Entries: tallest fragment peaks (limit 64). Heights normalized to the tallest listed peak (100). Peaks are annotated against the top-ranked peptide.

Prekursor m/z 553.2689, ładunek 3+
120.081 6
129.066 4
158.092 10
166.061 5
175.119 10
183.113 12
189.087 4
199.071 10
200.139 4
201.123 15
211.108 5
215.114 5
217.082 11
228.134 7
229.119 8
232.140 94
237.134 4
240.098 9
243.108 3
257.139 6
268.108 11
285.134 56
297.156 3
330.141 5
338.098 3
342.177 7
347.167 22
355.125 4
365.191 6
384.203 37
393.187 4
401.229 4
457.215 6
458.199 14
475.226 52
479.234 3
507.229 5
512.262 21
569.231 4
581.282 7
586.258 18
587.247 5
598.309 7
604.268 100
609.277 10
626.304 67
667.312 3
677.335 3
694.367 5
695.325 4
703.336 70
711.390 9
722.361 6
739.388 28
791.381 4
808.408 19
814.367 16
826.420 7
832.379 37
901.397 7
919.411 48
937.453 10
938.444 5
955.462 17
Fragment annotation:
120.08: Imm-F
158.09: y1-NH3
175.12: y1
183.11: int. LS-H2O
189.09: int. SQ[Deamidated]-CO
199.07: int. SQ[Deamidated]-H2O
200.14: int. VQ-CO
201.12: int. LS
215.11: y2-NH3
217.08: int. SQ[Deamidated]
228.13: int. VQ
229.12: int. Q[Deamidated]V
232.14: y2
237.13: int. HV
243.11: int. QN
257.14: a2
285.13: b2
330.14: y3-NH3
342.18: int. VQN
347.17: y3
365.19: int. HVQ
384.20: b3
457.22: y4-H2O
458.20: y4-NH3
475.23: y4
479.23: int. HVQN
512.26: b4
586.26: y5-H2O
587.25: y5-NH3
598.31: a5
604.27: y5
609.28: b5-NH3
626.30: b5
703.34: y6
711.39: a6
722.36: b6-NH3
739.39: b6
808.41: b7-H2O
814.37: y7-H2O
826.42: b7
832.38: y7
901.40: y8-H2O
919.41: y8
937.45: b8-H2O
938.44: b8-NH3
955.46: b8
ID: FHVQNLSQ[Deamidated]VEQDGR
Probability: 99%
Competing matches: none in contention
Calculated monoisotopic mass: 1656.7856 Da
Intensity explained: 91%
Cleavages seen: 12 of 13
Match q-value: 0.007
Precursor neutral mass: 1656.785 Da
Order not shown by the fragments: F1-H2

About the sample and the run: Protease used: trypsin. Instrument for these spectra: Q Exactive HF. Fragment m/z values are singly charged equivalents where a charge could be assigned, and as recorded otherwise.